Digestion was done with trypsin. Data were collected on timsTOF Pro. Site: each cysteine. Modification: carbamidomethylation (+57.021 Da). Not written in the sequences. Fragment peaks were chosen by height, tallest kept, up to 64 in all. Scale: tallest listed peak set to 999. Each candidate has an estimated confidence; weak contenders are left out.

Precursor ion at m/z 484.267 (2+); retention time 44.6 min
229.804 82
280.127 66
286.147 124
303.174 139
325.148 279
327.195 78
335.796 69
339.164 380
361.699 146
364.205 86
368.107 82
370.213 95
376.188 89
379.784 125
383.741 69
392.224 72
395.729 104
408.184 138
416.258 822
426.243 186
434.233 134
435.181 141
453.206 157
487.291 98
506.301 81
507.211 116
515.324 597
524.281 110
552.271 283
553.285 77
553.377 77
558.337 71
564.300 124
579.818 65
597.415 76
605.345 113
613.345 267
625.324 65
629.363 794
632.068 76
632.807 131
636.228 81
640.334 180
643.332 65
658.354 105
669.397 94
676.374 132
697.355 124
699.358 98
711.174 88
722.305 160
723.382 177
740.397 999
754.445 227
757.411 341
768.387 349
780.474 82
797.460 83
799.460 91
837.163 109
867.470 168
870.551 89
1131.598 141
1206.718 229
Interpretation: [Gln->pyro-Glu]-QVQNVLQR
Probability: 98%
Lower-ranked matches: none
Modified residues: cyclisation to pyroglutamate on the N-terminus
Elemental formula: C41H70N14O13
Intensity explained: 42%
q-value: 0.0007
Order not fixed by the main ion series: Q1-V2, Q7-R8
Identified fragments:
229.804 82 none
280.127 66 none
286.147 124 y2-NH3
303.174 139 y2
325.148 279 none
327.195 78 none
335.796 69 none
339.164 380 b3
361.699 146 none
364.205 86 none
368.107 82 none
370.213 95 none
376.188 89 none
379.784 125 none
383.741 69 none
392.224 72 none
395.729 104 none
408.184 138 none
416.258 822 y3
426.243 186 none
434.233 134 none
435.181 141 none
453.206 157 b4
487.291 98 none
506.301 81 none
507.211 116 none
515.324 597 y4
524.281 110 none
552.271 283 b5
553.285 77 none
553.377 77 none
558.337 71 none
564.300 124 none
579.818 65 none
597.415 76 none
605.345 113 none
613.345 267 none
625.324 65 none
629.363 794 y5
632.068 76 none
632.807 131 none
636.228 81 none
640.334 180 none
643.332 65 none
658.354 105 none
669.397 94 none
676.374 132 none
697.355 124 none
699.358 98 none
711.174 88 none
722.305 160 none
723.382 177 none
740.397 999 y6-NH3
754.445 227 none
757.411 341 y6
768.387 349 none
780.474 82 none
797.460 83 none
799.460 91 none
837.163 109 none
867.470 168 none
870.551 89 none
1131.598 141 none
1206.718 229 none